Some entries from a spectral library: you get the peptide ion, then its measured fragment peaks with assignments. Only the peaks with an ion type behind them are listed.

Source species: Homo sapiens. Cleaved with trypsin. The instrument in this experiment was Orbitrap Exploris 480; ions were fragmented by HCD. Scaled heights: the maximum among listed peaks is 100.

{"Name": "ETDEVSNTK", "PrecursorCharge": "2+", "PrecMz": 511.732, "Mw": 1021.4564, "ms2": {"129.10": [94.0, "y1-H2O"],"130.09": [37.5, "y1-NH3"],"147.11": [100.0, "y1"],"203.10": [18.7, "a2"],"213.08": [13.6, "b2-H2O"],"248.16": [28.4, "y2"],"303.13": [7.9, "internal SNT"],"328.11": [22.1, "b3-H2O"],"346.12": [8.7, "b3"],"362.20": [14.6, "y3"],"431.22": [10.9, "y4-H2O"],"432.20": [10.1, "y4-NH3"],"449.23": [99.2, "y4"],"548.30": [51.9, "y5"],"677.34": [23.3, "y6"],"792.37": [40.7, "y7"]}}
ID confidence: very high

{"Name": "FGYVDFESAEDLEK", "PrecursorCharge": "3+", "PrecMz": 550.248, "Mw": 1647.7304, "ms2": {"120.08": [100.0, "imm F"],"129.10": [23.1, "y1-H2O"],"130.09": [11.6, "y1-NH3"],"131.08": [7.8, "internal SA-CO"],"136.07": [37.4, "imm Y"],"147.11": [17.9, "y1"],"159.08": [7.7, "internal SA"],"193.10": [4.2, "internal GY-CO"],"201.12": [5.2, "internal DL-CO"],"205.10": [4.5, "b2"],"221.09": [5.7, "internal GY"],"229.12": [3.2, "internal DL"],"235.11": [8.6, "internal DF-CO"],"245.08": [3.2, "internal ED"],"258.14": [8.4, "y2-H2O"],"263.10": [3.9, "internal DF"],"276.15": [8.0, "y2"],"277.12": [4.4, "internal FE"],"316.11": [5.2, "internal AED"],"368.16": [13.1, "b3"],"378.17": [5.5, "internal YVD"],"389.24": [8.0, "y3"],"403.15": [7.0, "internal SAED"],"435.19": [4.2, "internal GYVD"],"504.26": [10.7, "y4"],"582.25": [7.6, "b5"],"615.30": [5.7, "y5-H2O"],"633.31": [15.9, "y5"],"704.34": [13.9, "y6"],"773.37": [3.9, "y7-H2O"],"791.37": [26.2, "y7"],"902.41": [5.3, "y8-H2O"],"920.41": [3.7, "y8"]}}
ID confidence: very high

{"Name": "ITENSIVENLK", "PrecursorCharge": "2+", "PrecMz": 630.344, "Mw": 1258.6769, "ms2": {"129.10": [24.1, "y1-H2O"],"130.09": [10.0, "y1-NH3"],"147.11": [24.0, "y1"],"173.13": [6.4, "internal SI-CO"],"187.14": [94.3, "a2"],"197.13": [66.0, "b2-H2O"],"201.12": [6.7, "internal SI"],"202.08": [10.6, "internal NS"],"203.10": [33.2, "internal TE-CO"],"213.09": [6.8, "internal TE-H2O"],"215.14": [53.0, "b2"],"226.08": [10.8, "internal EN-H2O"],"229.12": [7.0, "internal VE"],"231.10": [32.1, "internal TE"],"244.09": [16.0, "internal EN"],"260.19": [15.3, "y2"],"313.11": [13.4, "internal ENS-H2O"],"315.16": [13.5, "internal NSI"],"326.17": [17.9, "b3-H2O"],"331.12": [8.0, "internal ENS"],"343.16": [15.5, "internal VEN"],"345.14": [11.7, "internal TEN"],"357.21": [8.6, "y3-NH3"],"374.24": [38.8, "y3"],"432.17": [13.7, "internal TENS"],"444.21": [7.0, "internal ENSI"],"456.24": [10.5, "internal IVEN"],"485.27": [13.1, "y4-H2O"],"503.28": [54.5, "y4"],"527.24": [10.7, "b5-H2O"],"545.26": [7.9, "b5"],"585.32": [6.1, "y5-NH3"],"602.35": [100.0, "y5"],"715.43": [43.1, "y6"],"802.46": [44.9, "y7"],"899.48": [21.8, "y8-NH3"],"916.51": [66.9, "y8"],"1027.53": [14.8, "y9-H2O"],"1028.53": [18.6, "y9-NH3"],"1045.55": [58.2, "y9"],"1128.58": [5.6, "y10-H2O"],"1129.56": [12.5, "y10-NH3"],"1146.59": [42.7, "y10"]}}
ID confidence: very high

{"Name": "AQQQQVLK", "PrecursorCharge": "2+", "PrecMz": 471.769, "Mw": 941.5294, "ms2": {"129.10": [56.8, "y1-H2O"],"130.09": [47.4, "y1-NH3"],"147.11": [84.6, "y1"],"172.11": [28.9, "a2"],"183.08": [85.8, "b2-NH3"],"200.10": [100.0, "b2"],"242.19": [8.2, "y2-H2O"],"257.12": [37.0, "internal QQ"],"260.20": [50.8, "y2"],"328.16": [6.7, "b3"],"356.19": [6.9, "internal QQV"],"359.27": [22.4, "y3"],"385.18": [23.3, "internal QQQ"],"469.31": [8.0, "y4-H2O"],"487.32": [21.3, "y4"],"598.35": [22.6, "y5-NH3"],"615.38": [26.9, "y5"],"726.41": [66.1, "y6-NH3"],"743.44": [81.0, "y6"],"854.47": [35.7, "y7-NH3"]}}
ID confidence: very high

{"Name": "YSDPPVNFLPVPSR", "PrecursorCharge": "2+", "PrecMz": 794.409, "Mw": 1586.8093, "ms2": {"120.08": [3.4, "imm F"],"136.07": [38.5, "imm Y"],"167.08": [1.7, "internal PS-H2O"],"169.13": [5.2, "internal PV-CO"],"175.12": [7.1, "y1"],"185.09": [6.8, "internal PS"],"195.11": [2.3, "internal PP"],"197.13": [3.5, "internal PV"],"213.09": [4.4, "internal DP"],"223.11": [4.8, "a2"],"233.09": [2.5, "b2-H2O"],"251.10": [2.5, "b2"],"262.12": [1.4, "internal NF"],"294.18": [6.9, "internal PPV"],"310.14": [2.5, "internal DPP"],"311.17": [3.1, "internal PVN"],"342.18": [5.9, "y3-NH3"],"348.12": [6.0, "b3-H2O"],"359.20": [21.1, "y3"],"366.13": [5.0, "b3"],"375.20": [1.6, "internal NFL"],"408.22": [4.5, "internal PPVN"],"458.24": [3.6, "internal PVNF"],"463.18": [2.3, "b4"],"538.30": [1.6, "y5-NH3"],"555.32": [48.5, "y5"],"560.23": [2.1, "b5"],"563.32": [4.2, "y10^2+"],"571.32": [2.9, "internal PVNFL"],"602.84": [1.7, "y11-H2O^2+"],"603.34": [3.6, "y11-NH3^2+"],"611.85": [100.0, "y11^2+"],"659.30": [2.8, "b6"],"668.40": [20.2, "y6"],"773.34": [2.4, "b7"],"815.47": [16.3, "y7"],"912.50": [1.5, "y8-NH3"],"920.41": [3.5, "b8"],"929.51": [28.0, "y8"],"1028.59": [9.6, "y9"],"1033.49": [3.4, "b9"],"1125.63": [38.6, "y10"],"1222.69": [22.2, "y11"],"1337.71": [2.1, "y12"]}}
ID confidence: very high